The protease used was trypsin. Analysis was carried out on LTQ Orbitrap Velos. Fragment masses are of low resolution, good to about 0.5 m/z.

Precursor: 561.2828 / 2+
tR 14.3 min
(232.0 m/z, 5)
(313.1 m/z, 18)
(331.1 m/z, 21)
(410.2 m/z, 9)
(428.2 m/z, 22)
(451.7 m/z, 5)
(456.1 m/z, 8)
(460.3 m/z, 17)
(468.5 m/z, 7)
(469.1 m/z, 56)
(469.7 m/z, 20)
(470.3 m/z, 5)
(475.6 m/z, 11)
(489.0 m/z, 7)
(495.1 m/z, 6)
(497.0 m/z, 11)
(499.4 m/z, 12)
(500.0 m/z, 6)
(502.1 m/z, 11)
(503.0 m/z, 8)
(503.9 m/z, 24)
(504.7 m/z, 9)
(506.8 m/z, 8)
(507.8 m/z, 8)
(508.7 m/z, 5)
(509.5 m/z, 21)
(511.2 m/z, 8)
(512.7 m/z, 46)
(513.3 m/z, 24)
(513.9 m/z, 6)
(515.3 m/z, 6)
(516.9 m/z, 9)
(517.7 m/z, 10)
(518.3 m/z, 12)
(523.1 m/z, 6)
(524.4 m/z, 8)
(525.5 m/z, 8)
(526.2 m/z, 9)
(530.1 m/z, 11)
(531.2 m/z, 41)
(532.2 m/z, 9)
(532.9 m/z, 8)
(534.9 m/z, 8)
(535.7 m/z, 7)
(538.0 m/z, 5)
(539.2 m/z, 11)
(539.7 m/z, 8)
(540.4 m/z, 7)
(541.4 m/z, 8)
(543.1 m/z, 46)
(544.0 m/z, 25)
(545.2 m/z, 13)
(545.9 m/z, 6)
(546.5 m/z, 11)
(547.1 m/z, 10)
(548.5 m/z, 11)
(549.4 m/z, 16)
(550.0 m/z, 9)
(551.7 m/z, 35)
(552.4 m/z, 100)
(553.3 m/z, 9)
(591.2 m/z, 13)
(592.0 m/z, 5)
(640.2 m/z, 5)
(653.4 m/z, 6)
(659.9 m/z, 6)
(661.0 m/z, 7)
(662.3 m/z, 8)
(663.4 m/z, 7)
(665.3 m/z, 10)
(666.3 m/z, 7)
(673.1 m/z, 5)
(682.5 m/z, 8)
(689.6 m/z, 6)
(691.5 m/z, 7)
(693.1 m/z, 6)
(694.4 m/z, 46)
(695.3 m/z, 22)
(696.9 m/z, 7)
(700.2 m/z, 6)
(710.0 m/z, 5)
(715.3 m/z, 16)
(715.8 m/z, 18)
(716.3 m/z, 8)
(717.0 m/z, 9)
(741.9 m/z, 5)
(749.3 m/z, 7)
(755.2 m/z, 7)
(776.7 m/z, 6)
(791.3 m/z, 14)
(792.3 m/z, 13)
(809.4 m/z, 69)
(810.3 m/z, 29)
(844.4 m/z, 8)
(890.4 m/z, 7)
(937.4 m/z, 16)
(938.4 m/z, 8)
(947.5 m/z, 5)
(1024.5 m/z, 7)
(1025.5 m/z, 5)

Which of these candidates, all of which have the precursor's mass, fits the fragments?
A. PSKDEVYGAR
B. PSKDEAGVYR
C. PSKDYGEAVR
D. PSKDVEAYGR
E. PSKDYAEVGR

Answer: E

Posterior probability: 99%
Peak assignments:
232.0 → y2
331.1 → y3
531.2 → y5
694.4 → y6
809.4 → y7
937.4 → y8
469.1 → y8++
1024.5 → y9
512.7 → y9++
313.1 → b3
428.2 → b4
591.2 → b5
662.3 → b6
791.3 → b7
890.4 → b8
947.5 → b9
410.2 → b4-H2O
460.3 → y4 or y8-H2O++
552.4 → parent-H2O++
532.2 → y5 iso1
695.3 → y6 iso1
810.3 → y7 iso1
938.4 → y8 iso1
1025.5 → y9 iso1